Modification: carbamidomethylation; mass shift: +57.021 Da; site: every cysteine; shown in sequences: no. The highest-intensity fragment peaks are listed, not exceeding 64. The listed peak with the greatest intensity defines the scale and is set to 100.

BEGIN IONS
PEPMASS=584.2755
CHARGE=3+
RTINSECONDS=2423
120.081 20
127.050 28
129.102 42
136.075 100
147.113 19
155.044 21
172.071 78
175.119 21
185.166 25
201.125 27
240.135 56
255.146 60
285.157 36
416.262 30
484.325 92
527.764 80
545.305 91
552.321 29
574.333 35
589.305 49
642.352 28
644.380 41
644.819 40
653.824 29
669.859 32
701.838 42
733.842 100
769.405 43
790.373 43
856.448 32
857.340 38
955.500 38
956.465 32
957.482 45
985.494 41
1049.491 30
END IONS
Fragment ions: [(175.119, "y(1) +R"), (416.262, "y(3) +QL"), (545.305, "y(4) +E"), (644.380, "y(5) +V"), (1049.491, "y(8) +EM[Oxidation]E"), (589.305, "y(9) 2+ +K"), (653.824, "y(10) 2+ +E"), (733.842, "y(11) 2+ +C"), (790.373, "y(12) 2+ +L"), (172.071, "b(2) +GN"), (285.157, "b(3) +L"), (985.494, "y(8)-CH4SO"), (644.819, "y(10)-H2O 2+"), (701.838, "y(11)-CH4SO 2+"), (155.044, "b(2)-NH3")]
Candidate sequences:
#1 GNLCEKEM[Oxidation]EVEQLR: very strong, 99%
Chemical formula: C70H119N21O27S2 | Calculated monoisotopic mass: 1749.8026 Da | Bond coverage: 9 of 13 | Residues the ladder does not order: G1-N2, E7-E9, Q12-L13

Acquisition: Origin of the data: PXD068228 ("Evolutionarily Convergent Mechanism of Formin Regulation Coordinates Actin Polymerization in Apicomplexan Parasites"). Sampled organism(s): Toxoplasma gondii ME49. The sample: strain: ME49; extract: in-gel tryptic digest. Peptides were generated by digestion with trypsin. Instrument used: Orbitrap Eclipse.